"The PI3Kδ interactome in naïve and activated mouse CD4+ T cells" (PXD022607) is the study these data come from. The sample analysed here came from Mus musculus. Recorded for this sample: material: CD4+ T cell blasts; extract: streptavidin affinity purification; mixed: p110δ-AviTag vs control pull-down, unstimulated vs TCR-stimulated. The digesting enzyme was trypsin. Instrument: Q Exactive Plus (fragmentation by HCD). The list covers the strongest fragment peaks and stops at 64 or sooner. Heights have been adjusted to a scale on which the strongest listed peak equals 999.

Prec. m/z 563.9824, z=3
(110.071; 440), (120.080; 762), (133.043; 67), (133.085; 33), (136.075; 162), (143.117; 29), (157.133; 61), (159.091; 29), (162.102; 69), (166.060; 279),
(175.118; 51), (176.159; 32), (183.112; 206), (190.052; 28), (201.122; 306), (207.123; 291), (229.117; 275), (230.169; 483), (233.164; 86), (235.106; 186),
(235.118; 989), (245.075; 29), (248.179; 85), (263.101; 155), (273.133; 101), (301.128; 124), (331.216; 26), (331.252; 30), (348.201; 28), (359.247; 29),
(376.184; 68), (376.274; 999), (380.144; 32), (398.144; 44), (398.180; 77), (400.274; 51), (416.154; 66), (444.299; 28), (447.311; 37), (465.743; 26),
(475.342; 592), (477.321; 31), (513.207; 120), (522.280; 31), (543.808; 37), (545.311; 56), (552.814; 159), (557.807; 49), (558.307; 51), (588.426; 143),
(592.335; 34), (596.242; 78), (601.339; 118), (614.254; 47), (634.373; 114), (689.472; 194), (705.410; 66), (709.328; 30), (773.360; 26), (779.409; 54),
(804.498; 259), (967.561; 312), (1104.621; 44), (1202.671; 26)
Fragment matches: y1 376.27, y2 475.34, y3 588.43, y4 689.47, y5 804.50, y6 967.56, y7 1104.62, y7^2+ 552.81, y8^2+ 601.34, b2 229.12, b3 376.18, y1-NH3 359.25, y7-H2O^2+ 543.81, y8-H2O^2+ 592.34, a2 201.12, prec-NH3^3+ 558.31, int PH-CO 207.12, int DF-CO 235.11, int PH 235.12, int DF 263.10, int HY-CO 273.13, int HY 301.13, int LPH 348.20, int YDT 380.14, int PHY 398.18, int HYD 416.15, int PHYD 513.21, int PHYDT 614.25, imm(H) 110.07, imm(F) 120.08, imm(Y) 136.08, cleaved tag 230.17
Putative peptide: IDFLPHYDTLVK(+229.16) - 99%
Modified residues: a TMT 6/10/11-plex tag on K12
Molecular formula: C78[13C]4H125N16[15N]O21
Share of listed intensity explained: 80%
Bonds covered: 10 of 11
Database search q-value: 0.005
From protein: Structural maintenance of chromosomes flexible hinge domain-containing protein 1 (Smchd1, Q6P5D8)
Location: 115-126
Precursor neutral mass: 1688.925 Da
Order taken from the database: I1-D2